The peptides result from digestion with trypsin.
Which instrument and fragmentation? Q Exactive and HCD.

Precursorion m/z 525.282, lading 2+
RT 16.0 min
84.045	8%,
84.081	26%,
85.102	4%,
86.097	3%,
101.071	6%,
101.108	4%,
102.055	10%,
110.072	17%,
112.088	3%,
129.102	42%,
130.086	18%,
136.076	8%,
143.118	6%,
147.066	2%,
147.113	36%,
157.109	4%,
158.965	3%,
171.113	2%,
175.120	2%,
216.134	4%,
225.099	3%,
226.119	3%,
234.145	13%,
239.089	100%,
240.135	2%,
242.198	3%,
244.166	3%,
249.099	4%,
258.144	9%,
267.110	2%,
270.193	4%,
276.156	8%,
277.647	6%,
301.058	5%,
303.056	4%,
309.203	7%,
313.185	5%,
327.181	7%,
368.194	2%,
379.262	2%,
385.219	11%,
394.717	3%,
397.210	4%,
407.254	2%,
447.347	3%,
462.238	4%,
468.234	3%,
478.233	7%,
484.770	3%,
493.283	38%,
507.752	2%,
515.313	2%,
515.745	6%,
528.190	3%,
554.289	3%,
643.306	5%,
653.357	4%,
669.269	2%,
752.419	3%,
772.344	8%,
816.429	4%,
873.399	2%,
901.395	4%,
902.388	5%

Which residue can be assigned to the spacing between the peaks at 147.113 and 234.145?
The difference is 87.032, which corresponds to serine (S), residue mass 87.032.

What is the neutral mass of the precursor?
1048.549 Da, found by subtracting 1.00728 from the m/z and multiplying the difference by 2.

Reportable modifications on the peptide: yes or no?
Yes, the peptide carries oxidation on M4.

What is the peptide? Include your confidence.
RIHM[Oxidation]VYSK
Conf.: 99%

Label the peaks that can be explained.
129.102 is y1-H2O, 493.283 is precursor-CH4SO²⁺, 147.113 is y1, 84.081 is immonium K-NH3, 130.086 is y1-NH3, 110.072 is immonium H, 234.145 is y2, 136.076 is immonium Y, 327.181 is b5²⁺, 277.647 is b4²⁺, 643.306 is y5, 216.134 is y2-H2O, 816.429 is b6, 397.210 is y3, 270.193 is b2, 101.108 is immonium K, 653.357 is b5, 752.419 is b6-CH4SO, 554.289 is b4, 86.097 is immonium L/I, 242.198 is a2, 112.088 is immonium R-NH3, 379.262 is a3, 407.254 is b3

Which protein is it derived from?
U1 small nuclear ribonucleoprotein 70 kDa (SNRNP70, P08621), residues 131 to 138.